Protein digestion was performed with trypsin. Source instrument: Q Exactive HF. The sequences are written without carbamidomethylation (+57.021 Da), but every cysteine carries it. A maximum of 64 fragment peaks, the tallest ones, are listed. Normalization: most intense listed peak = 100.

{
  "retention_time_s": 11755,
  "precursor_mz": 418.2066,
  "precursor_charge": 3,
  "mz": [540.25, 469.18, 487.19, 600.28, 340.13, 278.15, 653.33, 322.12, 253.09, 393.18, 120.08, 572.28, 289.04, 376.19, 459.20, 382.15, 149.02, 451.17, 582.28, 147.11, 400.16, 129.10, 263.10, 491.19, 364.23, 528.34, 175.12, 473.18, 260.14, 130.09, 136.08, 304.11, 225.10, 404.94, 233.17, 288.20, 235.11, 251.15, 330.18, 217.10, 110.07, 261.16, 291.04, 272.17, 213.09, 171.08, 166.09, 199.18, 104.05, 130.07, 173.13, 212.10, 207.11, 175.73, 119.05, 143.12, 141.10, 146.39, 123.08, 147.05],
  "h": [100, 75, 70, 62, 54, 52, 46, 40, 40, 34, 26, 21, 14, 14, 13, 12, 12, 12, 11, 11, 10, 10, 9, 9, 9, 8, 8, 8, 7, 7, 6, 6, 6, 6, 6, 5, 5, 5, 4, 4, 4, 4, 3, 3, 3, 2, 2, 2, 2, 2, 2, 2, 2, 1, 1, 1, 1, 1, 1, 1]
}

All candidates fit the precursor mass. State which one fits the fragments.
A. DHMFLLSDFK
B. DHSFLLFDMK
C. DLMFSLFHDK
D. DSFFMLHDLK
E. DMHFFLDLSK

Option B. Series b and y, matched ions: 2 for A, 9 for B, 2 for C, 1 for D and 1 for E.

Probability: 0.99
Fragment assignments: 104.05 Imm-M, 110.07 Imm-H, 120.08 Imm-F, 129.10 y1-H2O, 130.09 y1-NH3, 147.11 y1, 207.11 int(SF-CO), 217.10 int(SF-H2O), 225.10 a2, 233.17 int(FL-CO), 235.11 int(SF), 253.09 b2, 260.14 y2-H2O, 261.16 int(FL), 263.10 int(FD), 278.15 y2, 322.12 b3-H2O, 340.13 b3, 376.19 int(LFD), 393.18 y3, 459.20 a4, 469.18 b4-H2O, 487.19 b4, 540.25 y4, 572.28 a5, 600.28 b5, 653.33 y5